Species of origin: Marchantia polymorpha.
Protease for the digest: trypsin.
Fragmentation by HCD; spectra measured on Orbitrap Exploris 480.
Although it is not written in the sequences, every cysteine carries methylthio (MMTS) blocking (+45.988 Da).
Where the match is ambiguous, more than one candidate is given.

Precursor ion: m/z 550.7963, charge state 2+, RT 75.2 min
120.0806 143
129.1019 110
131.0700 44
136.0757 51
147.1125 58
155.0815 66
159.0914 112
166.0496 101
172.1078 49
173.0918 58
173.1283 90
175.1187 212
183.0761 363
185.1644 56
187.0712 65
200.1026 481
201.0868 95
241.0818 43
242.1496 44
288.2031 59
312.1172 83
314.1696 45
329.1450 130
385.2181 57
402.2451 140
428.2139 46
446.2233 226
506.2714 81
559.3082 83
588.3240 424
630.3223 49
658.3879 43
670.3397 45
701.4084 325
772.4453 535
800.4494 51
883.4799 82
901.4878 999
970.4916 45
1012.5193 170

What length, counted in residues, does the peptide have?
A total of 9 residues.

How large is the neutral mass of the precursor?
The calculation (m/z − 1.00728) × 2 returns 1099.578 Da.

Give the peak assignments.
y7+ (901.4878); y6+ (772.4453); b2+ (200.1026); y4+ (588.3240); b2-NH3+ (183.0761); y5+ (701.4084); y1+ (175.1187); y8-NH3+ (1012.5193); y3+ (402.2451); b3+ (329.1450); imm W (159.0914); internal EA (201.0868); b3-NH3+ (312.1172); y7-H2O+ (883.4799); y8-H2O++ (506.2714); y2+ (288.2031); internal EA-CO (173.0918); y3-NH3+ (385.2181); a2+ (172.1078); internal EAL (314.1696)

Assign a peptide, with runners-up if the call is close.
- AQEALWNIR (firm, 99%)

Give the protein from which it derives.
non-specific serine/threonine protein kinase (AXG93_4012s1270, A0A176VN33), residues 527 to 535 (shared; other genes: 1).